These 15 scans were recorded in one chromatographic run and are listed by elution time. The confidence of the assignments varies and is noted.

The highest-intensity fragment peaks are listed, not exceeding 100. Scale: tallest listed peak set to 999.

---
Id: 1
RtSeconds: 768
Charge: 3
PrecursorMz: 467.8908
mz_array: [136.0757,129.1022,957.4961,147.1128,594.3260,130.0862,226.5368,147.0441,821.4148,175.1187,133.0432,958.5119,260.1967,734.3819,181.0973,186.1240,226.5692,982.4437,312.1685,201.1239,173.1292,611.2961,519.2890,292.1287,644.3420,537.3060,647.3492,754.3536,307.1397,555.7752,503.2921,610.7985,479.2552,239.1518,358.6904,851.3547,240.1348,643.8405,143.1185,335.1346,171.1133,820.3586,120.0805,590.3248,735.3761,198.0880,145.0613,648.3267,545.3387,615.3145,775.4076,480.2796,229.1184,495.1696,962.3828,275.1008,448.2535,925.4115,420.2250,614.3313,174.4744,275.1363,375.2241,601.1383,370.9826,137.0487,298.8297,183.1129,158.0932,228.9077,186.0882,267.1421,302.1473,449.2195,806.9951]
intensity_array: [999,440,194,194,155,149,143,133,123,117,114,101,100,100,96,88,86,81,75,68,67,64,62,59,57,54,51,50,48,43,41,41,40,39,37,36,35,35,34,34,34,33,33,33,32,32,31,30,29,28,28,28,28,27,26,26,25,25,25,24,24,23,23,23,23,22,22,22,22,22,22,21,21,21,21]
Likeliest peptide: YQKGGNC[+57.0215]GGGYIK
Match probability: 99%
Calculated mass: 1400.6507 Da
Error: -0.1 ppm
Annotated peaks: y1-18 (129.1022); y1-17 (130.0862); immonium C(cam) (133.0432); immonium Y (136.0757); y1 (147.1128); y2 (260.1967); b2-17 (275.1008); b2 (292.1287); internal GGGY (335.1346); b3 (420.2250); y4 (480.2796); y5 (537.3060); y11(2+) (555.7752); y6 (594.3260); y12-17(2+) (611.2961); y7 (754.3536); y9 (925.4115); b10-17 (962.3828); y10 (982.4437)

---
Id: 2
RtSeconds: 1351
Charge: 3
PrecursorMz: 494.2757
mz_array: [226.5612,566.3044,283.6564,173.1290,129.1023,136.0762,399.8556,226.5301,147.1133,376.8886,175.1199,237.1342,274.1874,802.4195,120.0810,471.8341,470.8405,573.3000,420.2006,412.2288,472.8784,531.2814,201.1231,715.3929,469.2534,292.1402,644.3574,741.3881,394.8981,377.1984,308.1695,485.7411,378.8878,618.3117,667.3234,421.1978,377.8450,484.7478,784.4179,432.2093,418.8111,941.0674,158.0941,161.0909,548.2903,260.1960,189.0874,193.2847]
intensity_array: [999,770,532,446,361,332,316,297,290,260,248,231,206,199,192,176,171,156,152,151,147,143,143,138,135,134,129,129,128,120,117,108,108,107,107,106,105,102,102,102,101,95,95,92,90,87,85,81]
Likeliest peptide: STDKVLASLPGHQK
Match probability: 99%
Calculated mass: 1479.8045 Da
Error: +0.5 ppm
From protein: Pre-mRNA-processing factor 19 (FOMPIDRAFT_1157582, S8EJI4)
Annotated peaks: y1-18 (129.1023); y1 (147.1133); a2 (161.0909); b2 (189.0874); y5(2+) (283.6564); internal PGH (292.1402); y3 (412.2288); internal PGHQ (420.2006); b4 (432.2093); y4 (469.2534); b5 (531.2814); y5 (566.3044); b6 (644.3574); b7 (715.3929); b8-18 (784.4179); b8 (802.4195)

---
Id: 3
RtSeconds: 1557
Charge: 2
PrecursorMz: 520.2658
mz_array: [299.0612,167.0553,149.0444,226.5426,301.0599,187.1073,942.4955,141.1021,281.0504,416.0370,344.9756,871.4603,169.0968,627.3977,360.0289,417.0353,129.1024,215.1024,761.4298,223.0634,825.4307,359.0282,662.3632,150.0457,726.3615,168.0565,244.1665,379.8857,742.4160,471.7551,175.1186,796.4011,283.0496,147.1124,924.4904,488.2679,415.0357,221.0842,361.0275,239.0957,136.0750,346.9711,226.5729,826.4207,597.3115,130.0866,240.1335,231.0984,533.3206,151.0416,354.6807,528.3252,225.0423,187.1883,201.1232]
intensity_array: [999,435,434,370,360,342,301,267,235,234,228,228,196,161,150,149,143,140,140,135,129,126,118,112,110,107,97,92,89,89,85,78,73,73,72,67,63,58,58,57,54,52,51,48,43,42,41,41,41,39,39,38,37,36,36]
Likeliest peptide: DVVEM[+15.9949]FRK
Match probability: 90%
Calculated mass: 1038.5168 Da
Error: +0.2 ppm
From protein: Phosphotransferase (FOMPIDRAFT_1023050, S8EAM8)
Annotated peaks: y1-18 (129.1024); y1-17 (130.0866); y1 (147.1124); a2 (187.1073); b2 (215.1024); y5-18(2+) (354.6807); prec-64(2+) (488.2679); y4-64 (533.3206); y4 (597.3115); y5-64 (662.3632); y5 (726.3615); y6-64 (761.4298); y6 (825.4307); y7 (924.4904)

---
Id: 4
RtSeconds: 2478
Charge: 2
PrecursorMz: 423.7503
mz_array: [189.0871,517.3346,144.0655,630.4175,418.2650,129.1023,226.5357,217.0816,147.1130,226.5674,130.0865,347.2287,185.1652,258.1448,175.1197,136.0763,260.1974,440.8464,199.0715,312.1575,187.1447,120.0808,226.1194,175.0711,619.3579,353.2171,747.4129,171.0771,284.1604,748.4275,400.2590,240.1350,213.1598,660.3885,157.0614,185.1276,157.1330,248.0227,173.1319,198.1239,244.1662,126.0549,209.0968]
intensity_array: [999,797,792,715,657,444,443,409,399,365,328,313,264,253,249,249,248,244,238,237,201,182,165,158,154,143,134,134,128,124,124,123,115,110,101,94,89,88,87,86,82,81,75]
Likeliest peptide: DTLVASLK
Match probability: 99%
Calculated mass: 845.4858 Da
Error: +0.3 ppm
From protein: NADP-dependent oxidoreductase domain-containing protein (FOMPIDRAFT_1024563, S8DZX5)
Annotated peaks: y1-18 (129.1023); y1-17 (130.0865); y1 (147.1130); internal LV-28 (185.1652); a2 (189.0871); b2-18 (199.0715); internal LV (213.1598); b2 (217.0816); internal VAS-18 (240.1350); internal VAS (258.1448); y2 (260.1974); b3-18 (312.1575); y3 (347.2287); y4-18 (400.2590); y4 (418.2650); y5 (517.3346); y6 (630.4175)

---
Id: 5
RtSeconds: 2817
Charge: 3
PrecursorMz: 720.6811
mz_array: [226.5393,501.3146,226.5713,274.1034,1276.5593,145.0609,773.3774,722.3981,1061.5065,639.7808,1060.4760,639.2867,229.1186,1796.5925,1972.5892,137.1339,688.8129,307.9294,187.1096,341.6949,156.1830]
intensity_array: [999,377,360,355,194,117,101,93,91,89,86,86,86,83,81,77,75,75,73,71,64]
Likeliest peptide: SGEVEIGIVSEGEEEDPKTR
Match probability: 90%
Calculated mass: 2159.0230 Da
Error: -0.7 ppm
From protein: Proteasome subunit alpha type (FOMPIDRAFT_1131639, S8F292)
Annotated peaks: b2 (145.0609); b3 (274.1034); y4 (501.3146); y14(2+) (773.3774); y9 (1060.4760); y11 (1276.5593)

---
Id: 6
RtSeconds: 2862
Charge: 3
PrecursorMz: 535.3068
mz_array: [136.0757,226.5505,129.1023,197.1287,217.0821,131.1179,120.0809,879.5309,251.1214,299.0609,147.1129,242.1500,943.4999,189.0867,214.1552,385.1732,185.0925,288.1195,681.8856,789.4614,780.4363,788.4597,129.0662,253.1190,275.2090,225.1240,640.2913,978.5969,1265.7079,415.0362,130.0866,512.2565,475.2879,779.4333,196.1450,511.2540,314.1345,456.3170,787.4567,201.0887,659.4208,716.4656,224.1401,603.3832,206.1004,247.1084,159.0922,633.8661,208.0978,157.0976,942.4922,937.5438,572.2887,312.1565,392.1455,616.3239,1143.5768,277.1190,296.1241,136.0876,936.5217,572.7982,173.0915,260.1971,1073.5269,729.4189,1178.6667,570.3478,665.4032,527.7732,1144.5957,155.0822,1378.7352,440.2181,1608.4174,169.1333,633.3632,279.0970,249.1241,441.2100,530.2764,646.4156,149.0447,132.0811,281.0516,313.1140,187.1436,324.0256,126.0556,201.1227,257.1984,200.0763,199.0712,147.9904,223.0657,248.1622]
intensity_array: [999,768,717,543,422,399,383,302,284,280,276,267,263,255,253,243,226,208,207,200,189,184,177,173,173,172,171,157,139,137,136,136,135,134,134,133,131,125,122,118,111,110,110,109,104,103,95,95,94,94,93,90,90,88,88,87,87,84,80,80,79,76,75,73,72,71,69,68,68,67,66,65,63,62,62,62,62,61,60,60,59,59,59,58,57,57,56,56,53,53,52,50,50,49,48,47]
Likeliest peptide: IQPSEAVYLKLNTK
Match probability: 99%
Calculated mass: 1602.8981 Da
Error: +0.3 ppm
Annotated peaks: y1-18 (129.1023); y1-17 (130.0866); immonium Y (136.0757); y1 (147.1129); y3-17(2+) (173.0915); a2 (214.1552); b2-18 (224.1401); b2-17 (225.1240); b2 (242.1500); y2 (248.1622); internal SEA (288.1195); internal PSE-18 (296.1241); internal PSE (314.1345); internal PSEA (385.1732); y4 (475.2879); y5 (603.3832); y11(2+) (633.3632); y11(2+) iso1 (633.8661); y12(2+) (681.8856); y6 (716.4656); y7 (879.5309); y8 (978.5969); y11 (1265.7079)

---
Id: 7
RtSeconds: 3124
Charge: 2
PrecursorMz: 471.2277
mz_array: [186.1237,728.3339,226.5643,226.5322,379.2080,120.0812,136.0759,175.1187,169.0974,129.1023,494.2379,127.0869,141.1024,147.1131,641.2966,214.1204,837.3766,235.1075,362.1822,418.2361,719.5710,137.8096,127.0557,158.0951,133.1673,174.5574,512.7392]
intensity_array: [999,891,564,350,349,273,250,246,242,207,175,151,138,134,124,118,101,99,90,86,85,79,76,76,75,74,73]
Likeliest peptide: NVSFDFGR
Match probability: 99%
Calculated mass: 940.4403 Da
Error: +0.6 ppm
From protein: Uncharacterized protein (FOMPIDRAFT_1164416, S8FLH8)
Annotated peaks: immonium F (120.0812); y1-17 (158.0951); y1 (175.1187); a2 (186.1237); b2 (214.1204); internal SF (235.1075); y3-17 (362.1822); y3 (379.2080); y4 (494.2379); y5 (641.2966); y6 (728.3339)

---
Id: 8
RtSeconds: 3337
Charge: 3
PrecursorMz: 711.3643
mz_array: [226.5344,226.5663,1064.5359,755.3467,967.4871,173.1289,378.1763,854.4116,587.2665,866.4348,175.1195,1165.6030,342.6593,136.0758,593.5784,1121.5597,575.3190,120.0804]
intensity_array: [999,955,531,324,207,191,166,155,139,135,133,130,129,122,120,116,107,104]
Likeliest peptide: AHASGYPAVLTPTGAYTAVER
Match probability: 99%
Calculated mass: 2131.0698 Da
Error: +0.6 ppm
From protein: Succinyl-CoA:3-ketoacid-coenzyme A transferase (FOMPIDRAFT_158854, S8EPL1)
Annotated peaks: immonium Y (136.0758); y1 (175.1195); b7(2+) (342.6593); b8(2+) (378.1763); y5 (575.3190); b6 (587.2665); b8 (755.3467); b9 (854.4116); y8 (866.4348); b10 (967.4871); y10 (1064.5359); b12 (1165.6030)

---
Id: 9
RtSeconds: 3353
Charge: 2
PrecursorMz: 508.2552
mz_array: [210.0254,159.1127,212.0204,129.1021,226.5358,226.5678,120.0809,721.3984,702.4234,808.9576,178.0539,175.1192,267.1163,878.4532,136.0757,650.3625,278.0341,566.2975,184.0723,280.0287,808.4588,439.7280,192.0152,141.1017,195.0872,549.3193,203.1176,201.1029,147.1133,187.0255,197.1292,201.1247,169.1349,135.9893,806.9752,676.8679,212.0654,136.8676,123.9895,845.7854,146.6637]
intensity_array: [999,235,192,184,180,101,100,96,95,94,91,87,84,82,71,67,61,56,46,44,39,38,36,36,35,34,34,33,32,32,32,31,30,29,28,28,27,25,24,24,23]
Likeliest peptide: M[+15.9949]FATNLFR
Match probability: 90%
Calculated mass: 1014.4957 Da
Error: +0.2 ppm
Annotated peaks: immonium F (120.0809); y1 (175.1192); a2 (267.1163); y4 (549.3193); y5 (650.3625); y6 (721.3984)

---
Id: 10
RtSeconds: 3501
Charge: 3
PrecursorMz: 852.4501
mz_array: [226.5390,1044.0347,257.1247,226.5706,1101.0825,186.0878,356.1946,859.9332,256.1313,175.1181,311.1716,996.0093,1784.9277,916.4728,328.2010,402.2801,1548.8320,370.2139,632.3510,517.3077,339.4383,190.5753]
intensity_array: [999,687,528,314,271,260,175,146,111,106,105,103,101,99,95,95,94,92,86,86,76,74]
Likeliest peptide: ANAVLPGTIATDINKEDLSDDVKR
Match probability: 90%
Calculated mass: 2554.3239 Da
Error: +1.8 ppm
From protein: NAD-binding protein (FOMPIDRAFT_87758, S8FRI0)
Annotated peaks: y1 (175.1181); b2 (186.0878); internal PGT (256.1313); b3 (257.1247); b4 (356.1946); y3 (402.2801); y4 (517.3077); y15(2+) (859.9332); y16(2+) (916.4728); y19(2+) (1044.0347)

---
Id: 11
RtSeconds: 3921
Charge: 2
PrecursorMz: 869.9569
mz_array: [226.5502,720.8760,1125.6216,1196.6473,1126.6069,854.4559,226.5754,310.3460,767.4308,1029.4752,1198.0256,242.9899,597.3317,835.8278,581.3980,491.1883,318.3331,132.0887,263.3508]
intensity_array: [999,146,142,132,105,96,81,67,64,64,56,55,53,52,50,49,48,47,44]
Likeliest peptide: VAAGPM[+15.9949]AGTLSGLTTFTK
Match probability: 90%
Calculated mass: 1737.8971 Da
Error: +1.2 ppm
From protein: amidase (FOMPIDRAFT_1113035, S8EMD2)
Annotated peaks: y5 (597.3317); y14(2+) (720.8760); y7 (767.4308); y8 (854.4559); y11 (1125.6216); y12 (1196.6473)

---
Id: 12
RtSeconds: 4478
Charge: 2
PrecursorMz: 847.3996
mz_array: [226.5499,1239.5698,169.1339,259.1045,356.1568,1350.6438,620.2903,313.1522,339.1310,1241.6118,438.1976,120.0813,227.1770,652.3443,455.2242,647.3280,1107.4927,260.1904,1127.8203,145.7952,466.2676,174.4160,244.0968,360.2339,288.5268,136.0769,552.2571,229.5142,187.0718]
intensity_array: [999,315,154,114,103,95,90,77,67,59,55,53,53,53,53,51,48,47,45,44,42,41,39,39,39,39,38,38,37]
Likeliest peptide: SGNPVPTMEEWTFAK
Match probability: 90%
Calculated mass: 1692.7818 Da
Error: +1.7 ppm
Annotated peaks: immonium F (120.0813); b3 (259.1045); b4-17 (339.1310); b4 (356.1568); b5-17 (438.1976); b5 (455.2242); y4 (466.2676); y10(2+) (620.2903); y5 (652.3443); y10 (1239.5698)

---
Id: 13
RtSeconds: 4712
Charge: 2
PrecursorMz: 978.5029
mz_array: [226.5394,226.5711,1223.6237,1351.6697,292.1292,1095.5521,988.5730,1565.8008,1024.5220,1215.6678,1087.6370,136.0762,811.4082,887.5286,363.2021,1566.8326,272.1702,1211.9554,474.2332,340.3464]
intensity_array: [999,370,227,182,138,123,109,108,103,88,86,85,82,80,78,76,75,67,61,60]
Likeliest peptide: YGAVTLQGAAFASQAFTPR
Match probability: 90%
Calculated mass: 1954.9901 Da
Error: +0.6 ppm
From protein: Beta-glucuronidase C-terminal domain-containing protein (FOMPIDRAFT_115130, S8FN45)
Annotated peaks: immonium Y (136.0762); y2 (272.1702); b3 (292.1292); b5-18 (474.2332); y9 (1024.5220); y10 (1095.5521); y12 (1223.6237); y13 (1351.6697); y15 (1565.8008)

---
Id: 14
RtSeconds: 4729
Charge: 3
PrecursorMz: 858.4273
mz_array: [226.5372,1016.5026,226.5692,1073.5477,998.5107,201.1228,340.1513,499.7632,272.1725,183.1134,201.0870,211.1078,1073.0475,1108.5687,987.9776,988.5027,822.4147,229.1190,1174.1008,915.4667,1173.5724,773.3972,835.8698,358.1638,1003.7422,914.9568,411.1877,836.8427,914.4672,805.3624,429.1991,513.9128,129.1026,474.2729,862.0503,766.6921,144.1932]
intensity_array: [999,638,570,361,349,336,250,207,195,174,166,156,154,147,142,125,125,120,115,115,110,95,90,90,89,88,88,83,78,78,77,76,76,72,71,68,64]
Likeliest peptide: EVEALGFNAVVMTVDGPVNGNRER
Match probability: 90%
Calculated mass: 2572.2704 Da
Error: -4.0 ppm
From protein: L-lactate dehydrogenase (cytochrome) (FOMPIDRAFT_1058029, S8FSM8)
Annotated peaks: internal EA (201.0870); a2 (201.1228); b2-18 (211.1078); b2 (229.1190); b3-18 (340.1513); b3 (358.1638); b4-18 (411.1877); b4 (429.1991); y9(2+) (499.7632); y17(2+) (914.4672); y18(2+) (987.9776); y9 (998.5107); y19(2+) (1016.5026); y20(2+) (1073.0475); y20(2+) iso1 (1073.5477); y21(2+) (1108.5687)

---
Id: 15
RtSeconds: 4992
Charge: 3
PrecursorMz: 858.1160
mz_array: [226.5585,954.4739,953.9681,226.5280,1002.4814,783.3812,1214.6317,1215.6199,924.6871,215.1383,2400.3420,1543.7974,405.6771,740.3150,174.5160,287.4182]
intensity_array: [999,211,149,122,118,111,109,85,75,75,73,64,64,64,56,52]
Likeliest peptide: TLLQLPPPFPPQAAVSDMSVHGNR
Match probability: 60%
Annotated peaks: b2 (215.1383); y15(2+) (783.3812); y18(2+) (953.9681); y18(2+) iso1 (954.4739); y19(2+) (1002.4814)

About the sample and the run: Organism: Fomitopsis pinicola. Proteins run briefly into SDS-PAGE, excised as a single band, trypsin digested; peptides analysed by LC-MS/MS on an Orbitrap (Q-Exactive HF / Exploris 480). The enzyme used for digestion was trypsin. Spectra from Orbitrap Exploris 480.